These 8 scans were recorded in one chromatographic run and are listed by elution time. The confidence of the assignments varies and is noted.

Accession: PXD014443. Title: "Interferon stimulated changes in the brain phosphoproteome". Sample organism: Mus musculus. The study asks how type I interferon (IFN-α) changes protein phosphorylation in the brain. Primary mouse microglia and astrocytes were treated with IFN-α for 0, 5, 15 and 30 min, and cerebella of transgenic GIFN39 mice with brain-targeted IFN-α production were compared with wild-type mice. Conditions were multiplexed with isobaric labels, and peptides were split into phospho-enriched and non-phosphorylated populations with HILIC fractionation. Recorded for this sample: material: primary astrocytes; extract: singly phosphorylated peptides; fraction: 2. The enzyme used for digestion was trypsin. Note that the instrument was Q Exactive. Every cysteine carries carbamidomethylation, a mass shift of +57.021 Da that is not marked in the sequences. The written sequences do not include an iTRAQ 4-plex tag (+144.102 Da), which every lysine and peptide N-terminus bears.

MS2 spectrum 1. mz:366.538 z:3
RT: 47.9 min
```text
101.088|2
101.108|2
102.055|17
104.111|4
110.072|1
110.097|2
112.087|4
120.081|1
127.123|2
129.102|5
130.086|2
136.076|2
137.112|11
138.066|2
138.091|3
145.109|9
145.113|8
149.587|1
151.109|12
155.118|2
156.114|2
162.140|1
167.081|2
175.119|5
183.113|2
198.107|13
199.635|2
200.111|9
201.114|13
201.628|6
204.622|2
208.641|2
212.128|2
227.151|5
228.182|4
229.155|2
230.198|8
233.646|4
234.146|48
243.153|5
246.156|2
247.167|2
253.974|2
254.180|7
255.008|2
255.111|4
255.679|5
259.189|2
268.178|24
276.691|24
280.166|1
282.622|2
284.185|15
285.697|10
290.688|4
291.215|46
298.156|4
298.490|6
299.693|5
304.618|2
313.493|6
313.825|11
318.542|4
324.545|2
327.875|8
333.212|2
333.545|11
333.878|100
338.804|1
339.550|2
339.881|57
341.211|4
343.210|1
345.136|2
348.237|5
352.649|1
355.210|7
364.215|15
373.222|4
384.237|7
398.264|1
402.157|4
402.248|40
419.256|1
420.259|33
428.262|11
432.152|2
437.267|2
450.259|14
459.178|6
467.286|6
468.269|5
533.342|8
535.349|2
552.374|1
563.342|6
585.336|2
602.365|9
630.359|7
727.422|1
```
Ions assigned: no assignments
Leading candidate: no confident match

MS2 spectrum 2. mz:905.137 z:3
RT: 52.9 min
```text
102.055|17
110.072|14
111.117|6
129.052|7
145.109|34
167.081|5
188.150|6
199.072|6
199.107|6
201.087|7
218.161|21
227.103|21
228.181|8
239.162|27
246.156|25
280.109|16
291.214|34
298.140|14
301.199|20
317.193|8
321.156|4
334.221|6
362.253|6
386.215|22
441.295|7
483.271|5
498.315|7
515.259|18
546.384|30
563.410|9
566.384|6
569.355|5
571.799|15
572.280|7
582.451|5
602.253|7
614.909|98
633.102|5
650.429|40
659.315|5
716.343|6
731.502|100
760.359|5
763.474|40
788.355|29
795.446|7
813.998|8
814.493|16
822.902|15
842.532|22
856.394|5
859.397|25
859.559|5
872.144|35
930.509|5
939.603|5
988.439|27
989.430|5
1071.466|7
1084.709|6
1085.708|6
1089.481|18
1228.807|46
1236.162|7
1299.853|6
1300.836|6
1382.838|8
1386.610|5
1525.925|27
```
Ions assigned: no assignments
Leading candidate: no reliable match

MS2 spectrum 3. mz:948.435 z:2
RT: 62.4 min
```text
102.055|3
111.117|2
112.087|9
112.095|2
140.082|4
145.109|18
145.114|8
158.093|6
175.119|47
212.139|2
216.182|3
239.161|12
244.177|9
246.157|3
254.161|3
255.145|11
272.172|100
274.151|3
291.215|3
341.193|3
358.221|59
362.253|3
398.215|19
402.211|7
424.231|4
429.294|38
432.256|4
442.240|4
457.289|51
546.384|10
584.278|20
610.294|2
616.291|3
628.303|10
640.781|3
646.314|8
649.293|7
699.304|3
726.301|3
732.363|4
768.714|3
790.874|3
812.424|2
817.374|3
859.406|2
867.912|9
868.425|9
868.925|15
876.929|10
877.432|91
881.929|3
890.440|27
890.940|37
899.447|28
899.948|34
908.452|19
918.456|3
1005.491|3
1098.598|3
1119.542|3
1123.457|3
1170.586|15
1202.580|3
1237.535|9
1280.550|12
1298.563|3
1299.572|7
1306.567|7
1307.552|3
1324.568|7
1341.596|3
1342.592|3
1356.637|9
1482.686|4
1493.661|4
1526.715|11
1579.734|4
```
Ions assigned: no assignments
Leading candidate: not identified

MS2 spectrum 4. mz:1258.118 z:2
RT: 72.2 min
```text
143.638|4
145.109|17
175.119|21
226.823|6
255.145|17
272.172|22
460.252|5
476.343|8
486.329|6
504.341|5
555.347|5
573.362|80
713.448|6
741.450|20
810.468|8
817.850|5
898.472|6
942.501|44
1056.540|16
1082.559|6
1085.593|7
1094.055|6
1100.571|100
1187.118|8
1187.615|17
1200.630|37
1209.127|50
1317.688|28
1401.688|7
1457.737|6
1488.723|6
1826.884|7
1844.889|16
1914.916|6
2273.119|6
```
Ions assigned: no assignments
Leading candidate: no confident match

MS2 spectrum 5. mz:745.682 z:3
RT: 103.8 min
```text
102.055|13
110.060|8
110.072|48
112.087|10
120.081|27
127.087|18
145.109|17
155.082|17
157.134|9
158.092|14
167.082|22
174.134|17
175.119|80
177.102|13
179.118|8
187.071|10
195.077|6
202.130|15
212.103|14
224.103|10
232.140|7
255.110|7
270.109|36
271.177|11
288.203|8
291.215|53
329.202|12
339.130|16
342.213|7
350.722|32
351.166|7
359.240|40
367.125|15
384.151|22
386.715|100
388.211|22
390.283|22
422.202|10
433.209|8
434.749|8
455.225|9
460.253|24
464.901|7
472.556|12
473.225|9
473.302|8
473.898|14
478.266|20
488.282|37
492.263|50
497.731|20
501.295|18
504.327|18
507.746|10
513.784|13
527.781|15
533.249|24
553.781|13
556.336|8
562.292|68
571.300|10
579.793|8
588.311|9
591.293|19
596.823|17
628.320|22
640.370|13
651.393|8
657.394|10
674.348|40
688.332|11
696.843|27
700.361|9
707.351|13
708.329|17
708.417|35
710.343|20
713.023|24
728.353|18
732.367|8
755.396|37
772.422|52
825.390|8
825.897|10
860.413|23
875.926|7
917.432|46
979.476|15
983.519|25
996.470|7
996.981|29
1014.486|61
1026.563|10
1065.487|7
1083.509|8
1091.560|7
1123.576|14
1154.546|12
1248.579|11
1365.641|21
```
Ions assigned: no assignments
Leading candidate: unassigned

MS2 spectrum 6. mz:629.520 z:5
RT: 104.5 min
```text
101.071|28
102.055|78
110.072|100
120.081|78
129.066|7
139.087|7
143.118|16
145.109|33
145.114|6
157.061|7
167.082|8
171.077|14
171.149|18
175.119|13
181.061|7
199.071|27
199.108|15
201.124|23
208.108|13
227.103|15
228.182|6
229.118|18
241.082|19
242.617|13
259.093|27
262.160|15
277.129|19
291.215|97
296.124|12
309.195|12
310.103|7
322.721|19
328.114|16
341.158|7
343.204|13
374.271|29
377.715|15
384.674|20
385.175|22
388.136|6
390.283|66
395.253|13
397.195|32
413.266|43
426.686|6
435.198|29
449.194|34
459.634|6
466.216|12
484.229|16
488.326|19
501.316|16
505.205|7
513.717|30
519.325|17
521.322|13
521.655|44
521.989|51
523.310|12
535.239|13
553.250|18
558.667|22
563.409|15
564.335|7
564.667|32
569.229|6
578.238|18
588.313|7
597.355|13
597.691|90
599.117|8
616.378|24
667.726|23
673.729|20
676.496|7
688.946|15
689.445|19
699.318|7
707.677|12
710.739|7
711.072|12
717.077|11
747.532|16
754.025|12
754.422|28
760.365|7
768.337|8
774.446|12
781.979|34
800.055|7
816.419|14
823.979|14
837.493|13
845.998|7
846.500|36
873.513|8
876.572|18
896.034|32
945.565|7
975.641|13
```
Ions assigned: no assignments
Leading candidate: unidentified

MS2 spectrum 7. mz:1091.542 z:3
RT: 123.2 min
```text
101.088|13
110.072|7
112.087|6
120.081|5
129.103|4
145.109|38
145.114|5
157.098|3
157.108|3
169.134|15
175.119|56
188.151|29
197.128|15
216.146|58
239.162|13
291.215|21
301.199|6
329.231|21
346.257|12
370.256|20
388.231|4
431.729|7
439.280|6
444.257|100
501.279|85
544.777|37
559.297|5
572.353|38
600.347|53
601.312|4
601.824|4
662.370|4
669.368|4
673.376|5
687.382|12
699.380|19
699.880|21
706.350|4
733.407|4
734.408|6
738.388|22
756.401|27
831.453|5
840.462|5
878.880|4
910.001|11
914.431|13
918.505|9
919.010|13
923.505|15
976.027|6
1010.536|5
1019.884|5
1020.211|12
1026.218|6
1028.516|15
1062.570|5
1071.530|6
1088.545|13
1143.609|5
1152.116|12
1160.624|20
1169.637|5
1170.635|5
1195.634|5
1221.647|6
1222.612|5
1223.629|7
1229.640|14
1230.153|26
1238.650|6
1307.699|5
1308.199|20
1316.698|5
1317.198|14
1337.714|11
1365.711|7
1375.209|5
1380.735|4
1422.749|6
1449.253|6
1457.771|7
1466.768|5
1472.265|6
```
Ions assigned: no assignments
Leading candidate: no peptide assigned

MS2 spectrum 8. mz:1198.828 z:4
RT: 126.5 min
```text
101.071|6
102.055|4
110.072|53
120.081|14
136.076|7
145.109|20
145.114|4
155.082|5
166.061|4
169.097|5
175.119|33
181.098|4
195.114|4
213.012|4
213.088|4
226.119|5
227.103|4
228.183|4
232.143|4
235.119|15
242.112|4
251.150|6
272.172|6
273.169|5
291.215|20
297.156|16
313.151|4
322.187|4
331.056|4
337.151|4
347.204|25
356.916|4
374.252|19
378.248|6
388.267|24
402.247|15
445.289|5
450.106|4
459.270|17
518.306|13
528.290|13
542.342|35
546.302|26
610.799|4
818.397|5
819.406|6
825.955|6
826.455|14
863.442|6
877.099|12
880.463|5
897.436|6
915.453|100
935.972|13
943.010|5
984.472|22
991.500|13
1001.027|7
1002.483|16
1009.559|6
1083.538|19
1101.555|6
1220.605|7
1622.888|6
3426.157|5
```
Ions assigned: no assignments
Leading candidate: unidentified